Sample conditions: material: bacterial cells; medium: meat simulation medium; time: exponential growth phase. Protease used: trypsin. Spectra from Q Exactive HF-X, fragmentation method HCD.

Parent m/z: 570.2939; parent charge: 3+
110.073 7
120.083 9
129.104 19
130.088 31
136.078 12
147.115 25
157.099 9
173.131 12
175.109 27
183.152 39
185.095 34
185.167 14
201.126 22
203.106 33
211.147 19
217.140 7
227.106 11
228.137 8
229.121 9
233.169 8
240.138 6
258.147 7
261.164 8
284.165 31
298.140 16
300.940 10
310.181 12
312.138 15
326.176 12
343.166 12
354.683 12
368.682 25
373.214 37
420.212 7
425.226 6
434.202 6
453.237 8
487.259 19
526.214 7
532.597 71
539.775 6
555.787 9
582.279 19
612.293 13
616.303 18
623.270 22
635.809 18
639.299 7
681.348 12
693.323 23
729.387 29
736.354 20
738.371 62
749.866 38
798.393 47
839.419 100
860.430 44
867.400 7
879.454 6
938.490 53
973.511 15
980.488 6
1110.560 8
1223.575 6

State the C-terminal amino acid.
The residue is lysine (K).

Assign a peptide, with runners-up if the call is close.
* LPLDC(+57.02)HLMIENPEK (99%)

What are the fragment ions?
immonium H 110.073, y1-18 129.104, y1-17 130.088, y1 147.115, a2 183.152, b2 211.147, y2-18 258.147, PLD internal 326.176, b6^2+ 368.682, y3 373.214, b7^2+ 425.226, y4 487.259, LDC(+57.02)H internal 526.214, y13^3+ 532.597, y9^2+ 555.787, y5 616.303, PLDC(+57.02)H internal 623.270, y10^2+ 635.809, y11^2+ 693.323, y6 729.387, b6 736.354, y12^2+ 749.866, y13^2+ 798.393, y7 860.430, y8 973.511, b8 980.488